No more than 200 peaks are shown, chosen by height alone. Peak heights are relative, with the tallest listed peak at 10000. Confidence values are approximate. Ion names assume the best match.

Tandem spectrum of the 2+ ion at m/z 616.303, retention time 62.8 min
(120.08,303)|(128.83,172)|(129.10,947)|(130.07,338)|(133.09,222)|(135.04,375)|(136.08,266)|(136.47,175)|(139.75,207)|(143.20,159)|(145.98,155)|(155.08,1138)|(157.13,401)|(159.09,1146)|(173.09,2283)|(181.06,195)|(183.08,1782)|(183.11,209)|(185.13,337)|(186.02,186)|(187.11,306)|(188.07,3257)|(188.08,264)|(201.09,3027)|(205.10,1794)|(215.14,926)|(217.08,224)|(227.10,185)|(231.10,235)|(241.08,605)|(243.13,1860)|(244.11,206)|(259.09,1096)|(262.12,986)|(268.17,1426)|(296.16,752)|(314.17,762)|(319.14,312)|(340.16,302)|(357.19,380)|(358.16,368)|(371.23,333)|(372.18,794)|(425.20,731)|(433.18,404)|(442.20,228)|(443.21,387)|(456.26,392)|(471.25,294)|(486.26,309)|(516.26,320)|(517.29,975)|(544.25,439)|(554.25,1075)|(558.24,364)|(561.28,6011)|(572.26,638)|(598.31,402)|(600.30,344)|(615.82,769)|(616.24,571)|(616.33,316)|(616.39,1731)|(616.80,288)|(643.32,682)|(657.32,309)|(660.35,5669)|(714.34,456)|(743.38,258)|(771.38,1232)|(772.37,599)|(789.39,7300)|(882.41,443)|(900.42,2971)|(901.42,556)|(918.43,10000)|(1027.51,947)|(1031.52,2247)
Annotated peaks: 205.10 = y1, 262.12 = y2, 319.14 = y3, 433.18 = y4, 561.28 = y5, 660.35 = y6, 789.39 = y7, 918.43 = y8, 1031.52 = y9, 516.26 = y9 2+, 201.09 = b2, 314.17 = b3, 443.21 = b4, 572.26 = b5, 1027.51 = b10, 244.11 = y2-H2O, 544.25 = y5-NH3, 643.32 = y6-NH3, 771.38 = y7-H2O, 772.37 = y7-NH3, 900.42 = y8-H2O, 183.08 = b2-H2O, 296.16 = b3-H2O, 425.20 = b4-H2O, 554.25 = b5-H2O, 173.09 = a2, 157.13 = int. AI-CO, 185.13 = int. AI, 215.14 = int. IE-CO, 231.10 = int. EE-CO, 241.08 = int. EE-H2O, 243.13 = int. IE, 259.09 = int. EE, 357.19 = int. KNGG, 358.16 = int. EEV, 372.18 = int. IEE, 486.26 = int. EEVK, 159.09 = imm W
Peptide matches:
1. EAIEEVKNGGW (secure)
Molecular formula: C54H82N14O19
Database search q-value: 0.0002
Organism: Homo sapiens
Observed mass: 1230.591 Da
Residues the ladder does not order: E1-A2

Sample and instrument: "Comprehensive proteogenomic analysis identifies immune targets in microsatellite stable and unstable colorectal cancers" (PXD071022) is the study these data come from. Sample species: Homo sapiens. The sample: material: primary tumor tissue (large intestine); clinical group: colorectal adenocarcinoma; extract: HLA class I peptides (W6/32 immunoprecipitation). There was no protease digestion in this experiment. Run on Orbitrap Ascend.